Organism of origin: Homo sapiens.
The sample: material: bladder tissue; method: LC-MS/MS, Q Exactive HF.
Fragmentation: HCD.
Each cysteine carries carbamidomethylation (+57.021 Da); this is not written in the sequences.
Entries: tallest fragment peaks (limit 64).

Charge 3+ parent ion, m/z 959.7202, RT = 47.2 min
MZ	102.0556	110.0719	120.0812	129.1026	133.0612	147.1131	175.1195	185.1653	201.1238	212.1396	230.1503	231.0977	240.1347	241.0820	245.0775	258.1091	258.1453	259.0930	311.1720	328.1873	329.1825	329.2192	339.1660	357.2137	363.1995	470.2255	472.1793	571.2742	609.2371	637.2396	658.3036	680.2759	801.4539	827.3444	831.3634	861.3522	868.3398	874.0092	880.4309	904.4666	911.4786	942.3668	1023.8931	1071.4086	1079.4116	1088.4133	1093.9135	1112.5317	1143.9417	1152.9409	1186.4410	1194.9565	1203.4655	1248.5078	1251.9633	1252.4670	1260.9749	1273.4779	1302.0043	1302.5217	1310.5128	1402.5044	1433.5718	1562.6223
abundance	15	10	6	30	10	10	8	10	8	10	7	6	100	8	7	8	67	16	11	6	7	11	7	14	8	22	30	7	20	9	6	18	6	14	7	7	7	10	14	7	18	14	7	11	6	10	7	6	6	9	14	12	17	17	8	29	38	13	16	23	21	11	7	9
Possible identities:
1. GSIVDTEEEKEEEESDEDFAHHSDN [0.99]
Molecular formula: C116H169N31O55 | Bonds covered: 16 of 24
Marked peaks: b3-H2O+ at 240.1347 | b3+ at 258.1453 | y21++ at 1260.9749 | y4+ at 472.1793 | y21-NH3++ at 1252.4670 | y22++ at 1310.5128 | y5+ at 609.2371 | y6+ at 680.2759 | y20++ at 1203.4655 | int EE at 259.0930 | y22-NH3++ at 1302.0043 | immonium E at 102.0556 | y10+ at 1186.4410 | y7+ at 827.3444 | y8+ at 942.3668 | b4+ at 357.2137 | y11+ at 1273.4779 | y12+ at 1402.5044 | a4+ at 329.2192 | y9+ at 1071.4086 | immonium H at 110.0719 | y18++ at 1088.4133 | y1+ at 133.0612 | y22+++ at 874.0092 | y19++ at 1152.9409 | y11++ at 637.2396 | int EE-H2O at 241.0820 | y21-H2O++ at 1251.9633 | int SI at 201.1238 | y17++ at 1023.8931 | a3+ at 230.1503 | b8+ at 831.3634 | int DE at 245.0775 | y18-H2O++ at 1079.4116 | y19-H2O++ at 1143.9417 | immonium F at 120.0812 | int IVD at 328.1873 | int TE at 231.0977